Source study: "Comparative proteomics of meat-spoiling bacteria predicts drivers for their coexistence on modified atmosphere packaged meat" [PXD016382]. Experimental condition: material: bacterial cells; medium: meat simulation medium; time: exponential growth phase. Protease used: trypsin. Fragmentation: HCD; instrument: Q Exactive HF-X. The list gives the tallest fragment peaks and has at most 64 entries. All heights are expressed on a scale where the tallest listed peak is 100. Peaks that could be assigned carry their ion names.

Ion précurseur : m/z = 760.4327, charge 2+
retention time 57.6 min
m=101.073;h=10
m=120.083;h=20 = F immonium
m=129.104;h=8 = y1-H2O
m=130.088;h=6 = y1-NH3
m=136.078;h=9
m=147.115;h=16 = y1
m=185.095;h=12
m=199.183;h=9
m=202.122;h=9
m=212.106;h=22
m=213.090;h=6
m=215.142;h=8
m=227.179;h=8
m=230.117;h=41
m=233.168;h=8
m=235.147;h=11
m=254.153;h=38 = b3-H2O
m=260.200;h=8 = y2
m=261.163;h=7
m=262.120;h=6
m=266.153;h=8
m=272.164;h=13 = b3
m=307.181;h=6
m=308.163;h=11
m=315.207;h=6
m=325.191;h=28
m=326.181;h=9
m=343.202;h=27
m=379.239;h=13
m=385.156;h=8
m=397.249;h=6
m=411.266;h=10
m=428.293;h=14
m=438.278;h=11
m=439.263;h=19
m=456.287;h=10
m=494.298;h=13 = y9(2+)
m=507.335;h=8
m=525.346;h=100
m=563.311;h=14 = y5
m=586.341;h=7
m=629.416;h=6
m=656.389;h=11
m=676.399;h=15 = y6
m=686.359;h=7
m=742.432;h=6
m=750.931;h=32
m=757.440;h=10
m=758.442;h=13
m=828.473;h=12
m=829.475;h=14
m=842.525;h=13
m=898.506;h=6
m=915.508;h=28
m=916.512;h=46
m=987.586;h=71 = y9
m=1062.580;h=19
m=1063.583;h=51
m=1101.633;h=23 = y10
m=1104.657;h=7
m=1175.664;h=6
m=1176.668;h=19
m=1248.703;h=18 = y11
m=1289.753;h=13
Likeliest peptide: GTIFNPTIISESIK [0.99]
Modified residues: none | Calculated mass: 1518.8294 Da | Matched intensity: 25% | Bond coverage: 7 of 13 | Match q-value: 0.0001 | Observed mass: 1518.851 Da
Another precursor seems to contribute: QTLLFSATMPPAIK, 2+, precursor 759.43. Ions: b2 230.12, b3 343.20, y4 428.29, b4 456.29, y5 525.35, y6 656.39, y7 757.44, y8 828.47, y9 915.51, y10 1062.58, y11 1175.66